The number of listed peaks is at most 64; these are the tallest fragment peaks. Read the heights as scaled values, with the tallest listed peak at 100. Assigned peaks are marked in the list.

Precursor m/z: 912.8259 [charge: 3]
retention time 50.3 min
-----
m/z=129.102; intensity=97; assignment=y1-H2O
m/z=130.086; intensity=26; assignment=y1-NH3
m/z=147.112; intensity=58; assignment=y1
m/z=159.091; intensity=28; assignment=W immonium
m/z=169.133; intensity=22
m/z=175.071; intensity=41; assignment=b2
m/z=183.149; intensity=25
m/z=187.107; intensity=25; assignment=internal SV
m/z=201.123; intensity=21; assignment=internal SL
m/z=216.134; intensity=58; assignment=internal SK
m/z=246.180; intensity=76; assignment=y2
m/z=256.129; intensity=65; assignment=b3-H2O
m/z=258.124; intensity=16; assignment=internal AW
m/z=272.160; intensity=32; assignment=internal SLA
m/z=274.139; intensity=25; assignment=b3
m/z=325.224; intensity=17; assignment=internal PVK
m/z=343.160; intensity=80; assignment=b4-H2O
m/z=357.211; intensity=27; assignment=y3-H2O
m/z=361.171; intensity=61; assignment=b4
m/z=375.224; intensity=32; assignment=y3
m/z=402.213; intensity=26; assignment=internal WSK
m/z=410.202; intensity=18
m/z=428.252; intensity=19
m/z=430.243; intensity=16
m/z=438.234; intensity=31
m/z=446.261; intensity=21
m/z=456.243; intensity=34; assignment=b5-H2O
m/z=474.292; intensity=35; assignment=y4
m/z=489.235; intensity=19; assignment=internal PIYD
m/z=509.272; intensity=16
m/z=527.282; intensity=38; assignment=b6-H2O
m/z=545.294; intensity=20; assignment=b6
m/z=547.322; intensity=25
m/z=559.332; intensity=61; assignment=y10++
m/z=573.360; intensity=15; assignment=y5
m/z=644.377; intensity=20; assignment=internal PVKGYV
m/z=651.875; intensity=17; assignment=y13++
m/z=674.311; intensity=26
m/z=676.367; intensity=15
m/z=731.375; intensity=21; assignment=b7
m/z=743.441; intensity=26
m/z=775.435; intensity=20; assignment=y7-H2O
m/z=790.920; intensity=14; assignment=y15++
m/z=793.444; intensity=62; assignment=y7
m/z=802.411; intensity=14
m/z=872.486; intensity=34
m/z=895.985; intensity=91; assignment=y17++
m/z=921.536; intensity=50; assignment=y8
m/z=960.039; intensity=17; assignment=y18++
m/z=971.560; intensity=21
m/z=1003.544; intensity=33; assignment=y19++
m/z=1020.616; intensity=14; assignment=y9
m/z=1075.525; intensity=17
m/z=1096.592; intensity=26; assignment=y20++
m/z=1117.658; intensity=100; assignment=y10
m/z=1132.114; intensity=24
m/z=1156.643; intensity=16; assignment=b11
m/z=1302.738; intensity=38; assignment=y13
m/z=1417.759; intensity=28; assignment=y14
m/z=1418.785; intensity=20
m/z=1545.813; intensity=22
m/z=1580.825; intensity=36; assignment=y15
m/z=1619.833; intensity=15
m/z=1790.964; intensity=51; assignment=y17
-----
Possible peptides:
1. SSVSLAWSKPIYDGGAPVKGYVVEVK (confidence 0.99)
Share of listed intensity explained: 80% | From protein: Titin (TTN, Q8WZ42) | Position in protein: 25944-25969 | Order not fixed by the main ion series: L5-A6, P10-I11, G14-A16, G20-Y21

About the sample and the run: Source species: Homo sapiens. Sample details: clinical group: histologically normal; time: fetal; material: heart; extract: basic reversed-phase peptide fractionation; method: basic reversed-phase fractionation, LTQ Orbitrap Elite; fraction: 25. Enzyme used for proteolysis: trypsin. The fragmentation method was HCD.